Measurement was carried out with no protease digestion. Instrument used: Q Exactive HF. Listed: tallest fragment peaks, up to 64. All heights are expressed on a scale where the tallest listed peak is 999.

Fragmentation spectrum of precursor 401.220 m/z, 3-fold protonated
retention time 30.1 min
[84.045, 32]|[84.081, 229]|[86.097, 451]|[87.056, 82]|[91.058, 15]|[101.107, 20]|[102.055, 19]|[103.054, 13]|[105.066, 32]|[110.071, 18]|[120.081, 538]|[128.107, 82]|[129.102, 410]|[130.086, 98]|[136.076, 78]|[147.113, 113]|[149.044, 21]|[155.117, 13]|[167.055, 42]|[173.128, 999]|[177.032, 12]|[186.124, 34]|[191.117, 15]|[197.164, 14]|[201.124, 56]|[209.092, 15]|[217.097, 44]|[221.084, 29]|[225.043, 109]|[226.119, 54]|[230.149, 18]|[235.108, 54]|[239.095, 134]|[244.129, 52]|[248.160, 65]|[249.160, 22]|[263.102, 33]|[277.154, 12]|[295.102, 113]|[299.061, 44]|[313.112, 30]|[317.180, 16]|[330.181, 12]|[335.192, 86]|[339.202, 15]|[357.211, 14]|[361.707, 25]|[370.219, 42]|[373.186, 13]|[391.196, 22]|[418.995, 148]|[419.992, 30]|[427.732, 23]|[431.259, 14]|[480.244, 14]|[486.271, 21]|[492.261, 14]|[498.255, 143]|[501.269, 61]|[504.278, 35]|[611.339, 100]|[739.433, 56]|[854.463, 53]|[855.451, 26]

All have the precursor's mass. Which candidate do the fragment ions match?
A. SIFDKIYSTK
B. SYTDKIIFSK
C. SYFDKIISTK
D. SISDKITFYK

Choose A, SIFDKIYSTK. Matched b and y ion counts: 11 for A, 1 for B, 3 for C and 3 for D.

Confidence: confident
Identified fragments: 84.081 is Imm-K-NH3, 86.097 is Imm-L/I, 101.107 is Imm-K, 120.081 is Imm-F, 129.102 is y1-H2O, 130.086 is y1-NH3, 136.076 is Imm-Y, 147.113 is y1, 173.128 is a2, 201.124 is b2, 230.149 is y2-H2O, 235.108 is int FD-CO, 244.129 is int DK, 248.160 is y2, 249.160 is int IY-CO, 263.102 is int FD, 277.154 is int IY, 317.180 is y3-H2O, 330.181 is b3-H2O, 335.192 is y3, 357.211 is int DKI, 361.707 is y6-NH3 2+, 370.219 is y6 2+, 391.196 is int FDK, 427.732 is y7 2+, 480.244 is y4-H2O, 492.261 is y8-H2O 2+, 498.255 is y4, 501.269 is y8 2+, 504.278 is int IFDK, 611.339 is y5, 739.433 is y6, 854.463 is y7